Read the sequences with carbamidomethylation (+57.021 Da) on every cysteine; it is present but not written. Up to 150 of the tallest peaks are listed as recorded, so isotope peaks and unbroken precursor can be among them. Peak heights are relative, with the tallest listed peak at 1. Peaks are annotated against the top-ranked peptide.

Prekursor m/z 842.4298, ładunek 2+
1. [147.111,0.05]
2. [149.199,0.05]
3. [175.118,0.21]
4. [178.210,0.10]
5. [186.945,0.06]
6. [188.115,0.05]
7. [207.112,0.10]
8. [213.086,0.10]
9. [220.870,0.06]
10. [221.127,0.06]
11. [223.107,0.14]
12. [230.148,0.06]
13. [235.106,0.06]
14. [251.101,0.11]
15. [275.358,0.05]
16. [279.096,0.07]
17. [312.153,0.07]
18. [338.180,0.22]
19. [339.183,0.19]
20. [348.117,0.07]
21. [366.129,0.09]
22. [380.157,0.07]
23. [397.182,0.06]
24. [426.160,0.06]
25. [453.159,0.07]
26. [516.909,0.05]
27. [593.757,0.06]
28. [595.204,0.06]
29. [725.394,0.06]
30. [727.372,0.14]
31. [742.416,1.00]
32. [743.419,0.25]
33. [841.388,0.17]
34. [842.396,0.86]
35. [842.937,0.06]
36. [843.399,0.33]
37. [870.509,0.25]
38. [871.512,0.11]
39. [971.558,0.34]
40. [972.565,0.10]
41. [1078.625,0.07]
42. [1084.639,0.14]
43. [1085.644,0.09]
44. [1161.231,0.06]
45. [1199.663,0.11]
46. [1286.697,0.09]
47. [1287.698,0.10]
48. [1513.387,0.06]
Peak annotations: 175.12 y1 +R, 742.42 y6, 870.51 y7 +K, 971.56 y8 +T, 1084.64 y9 +L, 1199.66 y10 +D, 1286.70 y11 +S, 235.11 b2 +FS, 380.16 b3-18, 207.11 a2, 223.11 internal SY-28, 230.15 internal TK, 251.10 internal SY, 348.12 internal YSD-18, 366.13 internal YSD, 453.16 internal SYSD, 743.42 y6 isotope, 871.51 y7 isotope, 972.57 y8 isotope, 1085.64 y9 isotope, 1287.70 y11 isotope
Peptide call: FSYSDLTKPLTQQR (99%)
Monoisotopic mass: 1682.8628 Da
Precursor error: -10.5 ppm
Intensity explained: 52%
Bonds covered: 8 of 13
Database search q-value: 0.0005
Source protein: tRNA uridine 5-carboxymethylaminomethyl modification enzyme MnmG (mnmG, A5FL86)
Taxon: Flavobacterium johnsoniae
Neutral mass: 1682.845 Da
Stretches of unproven order: F1-S2, P9-Q13

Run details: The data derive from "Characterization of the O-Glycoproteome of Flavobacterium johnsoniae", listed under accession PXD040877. The sample under study is from Flavobacterium johnsoniae UW101. Cells fractionated into membrane, soluble and culture fluid; SDS-PAGE, 12 gel bands excised, in-gel trypsin digestion; label-free LC-MS/MS on Orbitrap Fusion Lumos. Recorded for this sample: strain: UW101; material: soluble fraction; extract: SDS-PAGE gel bands, trypsin digest. Digestion enzyme: trypsin. Spectra were acquired on Orbitrap Fusion Lumos.